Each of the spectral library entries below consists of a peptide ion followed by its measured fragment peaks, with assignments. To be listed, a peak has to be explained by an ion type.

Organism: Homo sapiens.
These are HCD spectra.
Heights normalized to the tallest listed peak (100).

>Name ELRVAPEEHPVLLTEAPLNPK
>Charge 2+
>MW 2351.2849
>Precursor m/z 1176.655
> 211.145 / 3 <int. PL>
> 226.156 / 4 <y2-H2O>
> 244.166 / 27 <y2>
> 325.188 / 24 <int. PLN>
> 341.184 / 11 <y3-NH3>
> 358.208 / 18 <y3>
> 396.225 / 3 <int. APLN>
> 399.236 / 4 <b3>
> 551.321 / 13 <b5-H2O>
> 568.347 / 62 <y5>
> 629.336 / 8 <b11(2+)>
> 639.384 / 30 <y6>
> 685.880 / 13 <b12(2+)>
> 742.416 / 9 <b13(2+)>
> 768.434 / 4 <y7>
> 783.940 / 4 <b14-H2O(2+)>
> 795.434 / 10 <b7>
> 848.457 / 8 <b15-H2O(2+)>
> 857.467 / 10 <b15(2+)>
> 857.967 / 13 <b15(2+) isotope>
> 869.478 / 16 <y8>
> 883.975 / 7 <b16-H2O(2+)>
> 884.462 / 3 <b16-NH3(2+)>
> 892.978 / 35 <b16(2+)>
> 924.479 / 20 <b8>
> 941.515 / 3 <b17(2+)>
> 982.549 / 3 <y9>
> 998.052 / 9 <b18(2+)>
> 1046.080 / 8 <b19-H2O(2+)>
> 1055.076 / 52 <b19(2+)>
> 1055.573 / 73 <y19(2+)>
> 1061.535 / 26 <b9>
> 1095.649 / 4 <y10>
> 1112.137 / 12 <y20(2+)>
> 1167.648 / 61 <prec-H2O(2+)>
> 1168.146 / 100 <prec-NH3(2+)>
> 1257.669 / 9 <b11>
> 1291.757 / 12 <y12>
> 1370.743 / 8 <b12>
> 1483.831 / 8 <b13>
> 1713.930 / 15 <b15>
> 1783.973 / 4 <y16>
> 1784.954 / 24 <b16>
ID confidence: high

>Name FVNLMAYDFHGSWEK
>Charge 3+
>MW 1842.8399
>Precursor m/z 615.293
> 110.072 / 6 <immonium H>
> 120.082 / 100 <immonium F>
> 129.103 / 9 <y1-H2O>
> 130.067 / 3 <y2-NH3(2+)>
> 130.087 / 5 <y1-NH3>
> 136.077 / 16 <immonium Y>
> 147.114 / 9 <y1>
> 159.092 / 4 <immonium W>
> 175.091 / 5 <int. MA-CO>
> 200.141 / 40 <int. NL-CO>
> 203.086 / 6 <int. MA>
> 214.120 / 7 <int. VN>
> 217.138 / 5 <int. LM-CO>
> 219.150 / 85 <a2>
> 228.135 / 23 <int. NL>
> 245.132 / 5 <int. LM>
> 247.145 / 22 <b2>
> 258.147 / 4 <y2-H2O>
> 276.156 / 4 <y2>
> 316.169 / 4 <int. LMA>
> 350.137 / 3 <int. AYD>
> 359.176 / 14 <int. NLM>
> 361.189 / 20 <b3>
> 372.179 / 5 <y6(2+)>
> 445.714 / 6 <y7(2+)>
> 462.237 / 3 <y3>
> 474.273 / 3 <b4>
> 549.272 / 6 <y4>
> 584.759 / 11 <y9(2+)>
> 606.291 / 24 <y5>
> 620.278 / 20 <y10(2+)>
> 685.799 / 21 <y11(2+)>
> 742.341 / 4 <y12(2+)>
> 743.349 / 14 <y6>
> 799.363 / 6 <y13(2+)>
> 890.418 / 14 <y7>
> 1005.445 / 17 <y8>
> 1168.512 / 23 <y9>
> 1221.542 / 4 <b10-NH3>
> 1239.550 / 26 <y10>
> 1370.591 / 14 <y11>
ID confidence: high

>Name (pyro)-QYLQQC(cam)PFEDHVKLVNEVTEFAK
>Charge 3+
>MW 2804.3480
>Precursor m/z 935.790
> 200.139 / 6 <y2-H2O>
> 218.149 / 16 <y2>
> 242.148 / 47 <int. LQ>
> 247.106 / 8 <a2>
> 257.123 / 27 <int. QQ>
> 289.095 / 7 <int. QC(cam)>
> 360.190 / 17 <a3>
> 365.215 / 27 <y3>
> 370.207 / 8 <int. LQQ>
> 374.168 / 6 <int. PFE>
> 388.184 / 60 <b3>
> 405.211 / 16 <int. YLQ>
> 489.193 / 6 <int. PFED>
> 494.259 / 6 <y4>
> 516.242 / 36 <b4>
> 595.304 / 24 <y5>
> 644.302 / 25 <b5>
> 694.371 / 16 <y6>
> 725.316 / 18 <int. PFEDHV>
> 757.415 / 22 <y13(2+)>
> 804.321 / 7 <b6>
> 823.409 / 6 <y7>
> 879.438 / 9 <y15(2+)>
> 937.460 / 43 <y8>
> 952.990 / 7 <y16(2+)>
> 992.506 / 16 <y17-H2O(2+)>
> 1001.510 / 100 <y17(2+)>
> 1036.520 / 34 <y9>
> 1072.524 / 15 <y18-H2O(2+)>
> 1073.019 / 31 <y18-NH3(2+)>
> 1081.525 / 56 <y18(2+)>
> 1136.544 / 20 <y19-H2O(2+)>
> 1137.041 / 38 <y19-NH3(2+)>
> 1145.569 / 13 <y19(2+)>
> 1149.606 / 28 <y10>
> 1201.067 / 21 <y20-NH3(2+)>
> 1277.710 / 38 <y11>
> 1376.779 / 15 <y12>
> 1513.811 / 21 <y13>
ID confidence: high